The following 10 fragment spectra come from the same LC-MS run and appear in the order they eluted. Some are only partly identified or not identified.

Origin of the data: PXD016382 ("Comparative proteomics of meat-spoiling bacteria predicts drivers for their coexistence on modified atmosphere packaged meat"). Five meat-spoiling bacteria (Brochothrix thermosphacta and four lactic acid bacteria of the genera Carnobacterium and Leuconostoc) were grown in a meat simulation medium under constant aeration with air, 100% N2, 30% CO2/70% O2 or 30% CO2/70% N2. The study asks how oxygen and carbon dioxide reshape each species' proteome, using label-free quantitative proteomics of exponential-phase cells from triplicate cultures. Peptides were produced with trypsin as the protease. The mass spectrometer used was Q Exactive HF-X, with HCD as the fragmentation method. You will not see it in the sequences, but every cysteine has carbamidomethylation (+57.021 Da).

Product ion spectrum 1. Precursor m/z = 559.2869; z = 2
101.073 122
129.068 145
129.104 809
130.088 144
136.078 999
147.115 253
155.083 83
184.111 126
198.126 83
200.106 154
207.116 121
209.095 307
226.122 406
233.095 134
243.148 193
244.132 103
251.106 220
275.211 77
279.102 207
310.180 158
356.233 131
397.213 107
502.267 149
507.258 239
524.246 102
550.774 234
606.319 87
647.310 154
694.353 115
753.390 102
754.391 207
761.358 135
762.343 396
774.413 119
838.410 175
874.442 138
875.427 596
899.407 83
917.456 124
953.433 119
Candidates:
- NKIN[Deamidated]SYSYK (0.99)
Precursor error: +12.6 ppm
From protein: Helix-turn-helix transcriptional regulator (RAK27_03760, A0AAW9JW89)
Labelled peaks: [(147.115, "y1"), (310.180, "y2"), (397.213, "y3"), (647.310, "y5"), (762.343, "y6"), (875.427, "y7"), (502.267, "y8²⁺"), (243.148, "b2"), (356.233, "b3"), (129.104, "y1-H2O"), (130.088, "y1-NH3"), (226.122, "b2-NH3"), (550.774, "prec-NH3²⁺"), (233.095, "SY-H2O internal"), (251.106, "SY internal"), (136.078, "Imm-Y")]

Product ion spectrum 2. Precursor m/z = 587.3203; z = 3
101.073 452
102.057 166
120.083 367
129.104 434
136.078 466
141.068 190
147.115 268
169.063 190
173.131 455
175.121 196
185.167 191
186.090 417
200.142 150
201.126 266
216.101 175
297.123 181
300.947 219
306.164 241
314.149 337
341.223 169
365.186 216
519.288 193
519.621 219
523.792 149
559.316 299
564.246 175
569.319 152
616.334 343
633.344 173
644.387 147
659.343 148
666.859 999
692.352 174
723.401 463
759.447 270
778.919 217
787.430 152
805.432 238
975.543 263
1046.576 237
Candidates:
- ANQLTNAAGLLKEEMR with an M+1 precursor (0.99)
Labelled peaks: [(175.121, "y1"), (306.164, "y2"), (564.246, "y4"), (692.352, "y5"), (805.432, "y6"), (975.543, "y8"), (1046.576, "y9"), (523.792, "y9²⁺"), (559.316, "y10²⁺"), (616.334, "y11²⁺"), (666.859, "y12²⁺"), (723.401, "y13²⁺"), (787.430, "y14²⁺"), (186.090, "b2"), (314.149, "b3"), (778.919, "y14-NH3²⁺"), (169.063, "b2-NH3"), (297.123, "b3-NH3"), (216.101, "TN internal"), (101.073, "Imm-Q"), (102.057, "Imm-E")]

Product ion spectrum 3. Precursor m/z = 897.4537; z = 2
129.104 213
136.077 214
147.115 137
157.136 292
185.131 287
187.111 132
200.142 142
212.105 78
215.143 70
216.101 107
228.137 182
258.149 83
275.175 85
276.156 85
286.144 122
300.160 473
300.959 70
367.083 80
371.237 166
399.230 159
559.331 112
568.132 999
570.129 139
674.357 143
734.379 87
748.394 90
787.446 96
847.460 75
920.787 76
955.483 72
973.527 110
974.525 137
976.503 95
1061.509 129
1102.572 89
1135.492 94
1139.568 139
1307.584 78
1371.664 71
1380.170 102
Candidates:
- ALEGATM[Oxidation]EWIDGNLGAK with an M+2 precursor (0.99)
Labelled peaks: [(147.115, "y1"), (275.175, "y3"), (559.331, "y6"), (674.357, "y7"), (787.446, "y8"), (973.527, "y9"), (1102.572, "y10"), (185.131, "b2"), (129.104, "y1-H2O"), (200.142, "y2-H2O"), (258.149, "y3-NH3"), (371.237, "y4-NH3"), (157.136, "a2"), (286.144, "IDG internal"), (300.160, "LEG internal"), (974.525, "y9 13C")]

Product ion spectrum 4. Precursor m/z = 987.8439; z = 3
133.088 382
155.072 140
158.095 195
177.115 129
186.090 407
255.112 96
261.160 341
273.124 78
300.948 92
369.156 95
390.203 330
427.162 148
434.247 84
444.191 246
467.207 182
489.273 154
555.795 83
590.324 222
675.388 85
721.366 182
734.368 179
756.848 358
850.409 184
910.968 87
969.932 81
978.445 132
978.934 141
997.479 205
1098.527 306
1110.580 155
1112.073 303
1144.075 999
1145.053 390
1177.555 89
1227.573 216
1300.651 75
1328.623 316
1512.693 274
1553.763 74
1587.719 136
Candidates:
- ANSGHPGLPM[Oxidation]GAAPMAYTLWTKHLNVNP (0.55)
- another sequence or form (0.45)
Labelled peaks: [(186.090, "b2"), (273.124, "b3"), (467.207, "b5"), (734.368, "b8"), (1177.555, "b13"), (255.112, "b3-H2O"), (158.095, "a2")]

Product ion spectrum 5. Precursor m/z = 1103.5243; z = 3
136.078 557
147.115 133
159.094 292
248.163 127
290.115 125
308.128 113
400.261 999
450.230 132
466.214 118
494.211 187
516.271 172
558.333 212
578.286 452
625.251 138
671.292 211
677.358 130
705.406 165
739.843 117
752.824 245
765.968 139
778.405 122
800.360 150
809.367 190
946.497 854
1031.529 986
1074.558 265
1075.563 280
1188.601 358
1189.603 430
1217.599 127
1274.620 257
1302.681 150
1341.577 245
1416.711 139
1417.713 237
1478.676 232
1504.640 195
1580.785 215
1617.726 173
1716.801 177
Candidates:
- TVTTEHGSYSYDYLVLGM[Oxidation]GGEPNDFGTPGVK with an M+1 precursor (0.90)
From protein: NADH:ubiquinone reductase (non-electrogenic) (RAK27_12665, A0AAW9KBH1)
Labelled peaks: [(147.115, "y1"), (400.261, "y4"), (558.333, "y6"), (705.406, "y7"), (1031.529, "y10"), (516.271, "y10²⁺"), (1217.599, "y12"), (1274.620, "y13"), (1478.676, "y15"), (739.843, "y15²⁺"), (1341.577, "b12"), (671.292, "b12²⁺"), (1504.640, "b13"), (752.824, "b13²⁺"), (1617.726, "b14"), (809.367, "b14²⁺"), (1716.801, "b15"), (800.360, "b14-H2O²⁺"), (308.128, "GSY internal"), (136.078, "Imm-Y")]

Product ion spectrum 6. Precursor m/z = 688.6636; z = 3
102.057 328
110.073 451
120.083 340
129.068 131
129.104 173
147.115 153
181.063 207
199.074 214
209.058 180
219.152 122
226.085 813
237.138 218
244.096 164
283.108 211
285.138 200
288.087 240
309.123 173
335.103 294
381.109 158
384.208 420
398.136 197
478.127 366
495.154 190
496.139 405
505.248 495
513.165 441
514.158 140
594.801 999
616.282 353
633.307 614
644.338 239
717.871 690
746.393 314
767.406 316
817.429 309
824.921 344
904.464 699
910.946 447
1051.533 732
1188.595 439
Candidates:
- ENGDDVFVHFSAIQGD[Dehydrated]GFK (0.85)
- another sequence or form (0.15)
Precursor error: +14.8 ppm
From protein: Cold-shock protein (RAK27_16310, A0AAW9K9G6)
Labelled peaks: [(147.115, "y1"), (505.248, "y5"), (633.307, "y6"), (746.393, "y7"), (817.429, "y8"), (904.464, "y9"), (1051.533, "y10"), (1188.595, "y11"), (594.801, "y11²⁺"), (644.338, "y12²⁺"), (717.871, "y13²⁺"), (767.406, "y14²⁺"), (824.921, "y15²⁺"), (910.946, "y17²⁺"), (244.096, "b2"), (129.104, "y1-H2O"), (616.282, "y6-NH3"), (226.085, "b2-H2O"), (283.108, "b3-H2O"), (398.136, "b4-H2O"), (513.165, "b5-H2O"), (102.057, "a1"), (237.138, "VH internal"), (285.138, "HF internal"), (288.087, "GDD internal"), (384.208, "FVH internal"), (110.073, "Imm-H"), (120.083, "Imm-F")]

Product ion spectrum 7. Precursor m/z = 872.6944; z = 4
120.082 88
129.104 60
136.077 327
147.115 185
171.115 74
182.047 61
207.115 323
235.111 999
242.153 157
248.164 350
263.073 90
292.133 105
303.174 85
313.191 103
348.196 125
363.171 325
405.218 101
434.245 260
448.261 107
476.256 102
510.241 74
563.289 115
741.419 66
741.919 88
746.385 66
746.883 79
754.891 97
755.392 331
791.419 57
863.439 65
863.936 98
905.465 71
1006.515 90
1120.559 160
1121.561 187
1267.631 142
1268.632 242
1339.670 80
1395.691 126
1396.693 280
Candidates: unassigned

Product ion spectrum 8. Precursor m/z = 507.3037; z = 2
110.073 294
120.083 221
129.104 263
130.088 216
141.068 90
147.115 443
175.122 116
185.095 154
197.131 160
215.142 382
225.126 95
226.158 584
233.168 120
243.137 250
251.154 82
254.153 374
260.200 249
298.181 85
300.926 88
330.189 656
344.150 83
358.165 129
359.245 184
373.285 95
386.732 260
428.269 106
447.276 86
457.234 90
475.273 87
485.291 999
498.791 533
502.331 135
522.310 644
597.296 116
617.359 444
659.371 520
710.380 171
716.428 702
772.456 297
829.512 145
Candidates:
- T[Dehydrated]TLVDELLK (0.40)
- TT[Dehydrated]LVDELLK (0.35)
- TT[Dehydrated]IVDELLK (0.15)
Labelled peaks for the leading candidate: [(147.115, "y1"), (260.200, "y2"), (373.285, "y3"), (502.331, "y4"), (617.359, "y5"), (716.428, "y6"), (829.512, "y7"), (185.095, "b2"), (298.181, "b3"), (129.104, "y1-H2O"), (130.088, "y1-NH3"), (498.791, "prec-NH3²⁺"), (344.150, "VDE internal"), (358.165, "DEL internal"), (457.234, "LVDE internal")]

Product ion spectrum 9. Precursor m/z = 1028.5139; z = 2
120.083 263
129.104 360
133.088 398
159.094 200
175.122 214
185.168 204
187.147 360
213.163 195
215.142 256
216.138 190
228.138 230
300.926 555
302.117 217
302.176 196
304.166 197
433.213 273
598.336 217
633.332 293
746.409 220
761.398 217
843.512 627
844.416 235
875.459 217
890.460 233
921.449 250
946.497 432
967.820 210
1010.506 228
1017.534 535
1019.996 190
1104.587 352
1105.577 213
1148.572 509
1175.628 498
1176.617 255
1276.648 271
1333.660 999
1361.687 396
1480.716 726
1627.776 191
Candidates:
- TLSMN[Deamidated]FWATIEHSLNYK (0.80)
- TLSMNFWATIEHSLNYK with an M+1 precursor (0.10)
Labelled peaks for the leading candidate: [(761.398, "y6"), (890.460, "y7"), (1104.587, "y9"), (1175.628, "y10"), (1361.687, "y11"), (921.449, "y15²⁺"), (215.142, "b2"), (302.176, "b3"), (433.213, "b4"), (129.104, "y1-H2O"), (1148.572, "b10-H2O"), (187.147, "a2"), (1019.996, "prec-NH3²⁺"), (120.083, "Imm-F"), (159.094, "Imm-W")]

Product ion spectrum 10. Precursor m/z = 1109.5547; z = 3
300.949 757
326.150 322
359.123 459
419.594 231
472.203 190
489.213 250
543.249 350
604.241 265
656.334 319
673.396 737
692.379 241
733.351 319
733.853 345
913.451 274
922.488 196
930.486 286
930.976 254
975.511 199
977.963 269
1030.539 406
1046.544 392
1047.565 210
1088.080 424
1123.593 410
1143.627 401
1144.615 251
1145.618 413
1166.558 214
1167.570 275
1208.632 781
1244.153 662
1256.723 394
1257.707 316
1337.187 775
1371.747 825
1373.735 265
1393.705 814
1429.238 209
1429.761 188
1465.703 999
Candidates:
- RGFVVDNIEIIDPNNYPAMDEMVAAFVER with an M+2 precursor (0.50)
- RGFVVDNIEIIDPN[Deamidated]NYPAMDEMVAAFVER with an M+1 precursor (0.20)
- RGFVVDNIEIIDPNN[Deamidated]YPAMDEMVAAFVER with an M+1 precursor (0.15)
From protein: Phosphate acetyltransferase (pta, A0AAW9JQK3)
Labelled peaks for the leading candidate: [(692.379, "y6"), (922.488, "y8"), (1166.558, "y10"), (1465.703, "y13"), (733.351, "y13²⁺"), (1030.539, "b9"), (1143.627, "b10"), (1256.723, "b11"), (1371.747, "b12"), (930.486, "b16²⁺"), (326.150, "PNN internal"), (489.213, "PNNY internal"), (733.853, "y13²⁺ 13C"), (1167.570, "y10 13C")]